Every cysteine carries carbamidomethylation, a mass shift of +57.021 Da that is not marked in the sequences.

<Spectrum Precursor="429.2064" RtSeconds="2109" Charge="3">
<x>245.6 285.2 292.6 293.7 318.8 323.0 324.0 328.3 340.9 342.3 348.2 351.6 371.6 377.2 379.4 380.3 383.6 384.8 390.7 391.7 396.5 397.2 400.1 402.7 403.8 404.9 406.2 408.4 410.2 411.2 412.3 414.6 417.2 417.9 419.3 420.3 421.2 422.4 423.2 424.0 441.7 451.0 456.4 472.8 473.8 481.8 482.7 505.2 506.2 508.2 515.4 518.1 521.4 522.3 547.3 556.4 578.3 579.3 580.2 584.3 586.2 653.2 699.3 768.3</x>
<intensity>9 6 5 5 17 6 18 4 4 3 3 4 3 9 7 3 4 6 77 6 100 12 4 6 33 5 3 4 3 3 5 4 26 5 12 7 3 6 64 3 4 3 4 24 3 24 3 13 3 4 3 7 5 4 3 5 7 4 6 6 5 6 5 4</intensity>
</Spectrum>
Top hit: KNSSTSTSSSGSR
Estimated confidence: highly likely
Chemical formula: C47H84N18O24
Error: +5.3 ppm
Bond coverage: 6 of 12
Protein: G-protein coupled receptor 161 (Gpr161, B2RPY5)
Location: 256-268
Residues the ladder does not order: K1-S4, S6-T7, G11-R13
Fragment matches:
318.8  y3
397.2  b8^2
406.2  y4
417.2  b4
423.2  parent-H2O^3
518.1  b5
580.2  y6
768.3  y8

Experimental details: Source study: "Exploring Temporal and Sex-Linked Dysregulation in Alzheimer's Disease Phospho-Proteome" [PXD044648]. Organism: Mus musculus. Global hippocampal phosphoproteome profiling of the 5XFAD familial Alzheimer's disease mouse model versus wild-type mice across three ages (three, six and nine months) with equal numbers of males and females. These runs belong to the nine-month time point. The sample: material: hippocampus; time: 9 months of age; extract: TiO2-enriched phosphopeptides. Digest: trypsin. Fragmentation: CID; instrument: LTQ Orbitrap Elite. Low-resolution MS/MS; allow 0.5 m/z on fragment masses.